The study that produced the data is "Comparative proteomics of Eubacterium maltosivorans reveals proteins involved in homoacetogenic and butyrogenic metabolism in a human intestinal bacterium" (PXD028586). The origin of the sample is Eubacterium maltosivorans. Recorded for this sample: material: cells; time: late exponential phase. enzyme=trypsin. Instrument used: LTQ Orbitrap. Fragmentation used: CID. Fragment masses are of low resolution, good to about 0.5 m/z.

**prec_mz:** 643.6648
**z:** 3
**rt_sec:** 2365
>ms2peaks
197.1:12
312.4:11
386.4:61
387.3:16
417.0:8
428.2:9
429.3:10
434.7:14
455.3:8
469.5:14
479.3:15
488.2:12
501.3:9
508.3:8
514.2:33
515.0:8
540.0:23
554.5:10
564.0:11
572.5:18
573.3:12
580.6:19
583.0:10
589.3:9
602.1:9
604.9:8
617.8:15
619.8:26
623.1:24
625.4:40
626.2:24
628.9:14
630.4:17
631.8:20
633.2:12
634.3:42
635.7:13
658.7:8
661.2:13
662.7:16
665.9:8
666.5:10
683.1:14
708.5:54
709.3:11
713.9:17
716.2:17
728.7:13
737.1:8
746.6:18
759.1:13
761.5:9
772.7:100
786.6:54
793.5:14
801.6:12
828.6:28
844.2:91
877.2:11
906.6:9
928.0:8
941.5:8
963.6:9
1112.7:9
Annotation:
386.4 y3 +PNR
501.3 y4 +D
793.5 y6 +EY
906.6 y7 +I
963.6 y8 +G
631.8 y11²⁺ +KVA
708.5 y13²⁺ +PG
786.6 y15²⁺ +GV
844.2 y16²⁺ +D
514.2 b5
772.7 b15²⁺
387.3 y3 iso1
Putative peptide: NKDGVPGKVAGIEYDPNR - 99%
Mods: none; Molecular formula: C83H133N25O28; Calculated mass: 1927.9752 Da; Share of listed intensity explained: 39%; Bonds covered: 9 of 17; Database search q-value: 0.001; Protein match: Large ribosomal subunit protein uL2 (rplB, A0A4V1GM18); Position in protein: 70-87; Precursor neutral mass: 1927.973 Da